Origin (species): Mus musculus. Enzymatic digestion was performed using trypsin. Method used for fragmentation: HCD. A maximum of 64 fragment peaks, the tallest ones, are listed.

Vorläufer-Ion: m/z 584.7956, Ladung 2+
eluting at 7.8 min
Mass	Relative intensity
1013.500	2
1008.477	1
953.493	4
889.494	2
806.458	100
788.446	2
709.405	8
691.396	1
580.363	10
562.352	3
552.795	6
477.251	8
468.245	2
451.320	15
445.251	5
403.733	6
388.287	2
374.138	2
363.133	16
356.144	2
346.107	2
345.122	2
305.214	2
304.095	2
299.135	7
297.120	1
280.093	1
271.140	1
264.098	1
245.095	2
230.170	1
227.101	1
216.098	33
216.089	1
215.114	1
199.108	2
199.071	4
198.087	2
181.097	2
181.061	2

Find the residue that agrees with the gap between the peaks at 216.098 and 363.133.
Gap 147.035: methionine (M) with oxidation, residue mass 147.035.

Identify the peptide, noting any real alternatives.
SQM(ox)PEEK(tmtpro) (99%)

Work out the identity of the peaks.
- 806.458: y4+
- 216.098: b2+
- 363.133: b3+
- 451.320: y1+
- 580.363: y2+
- 477.251: y5++
- 709.405: y3+
- 299.135: b3-CH4SO+
- 552.795: precursor-CH4SO++
- 403.733: y4++
- 445.251: y5-CH4SO++
- 199.071: b2-NH3+
- 953.493: y5+
- 562.352: y2-H2O+
- 345.122: b3-H2O+
- 356.144: int. PEE
- 245.095: int. M(ox)P
- 889.494: y5-CH4SO+
- 788.446: y4-H2O+
- 305.214: intact tag
- 346.107: b3-NH3+
- 468.245: y5-H2O++
- 374.138: int. M(ox)PE
- 198.087: b2-H2O+
- 199.108: int. PE-CO
- 691.396: y3-H2O+
- 227.101: int. PE

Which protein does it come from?
Plasma membrane calcium-transporting ATPase 2 (Atp2b2, Q9R0K7), residues 544 to 550.

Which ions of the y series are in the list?
y1, y2, y3, y4 and y5.

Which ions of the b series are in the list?
b2 and b3.

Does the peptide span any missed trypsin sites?
No.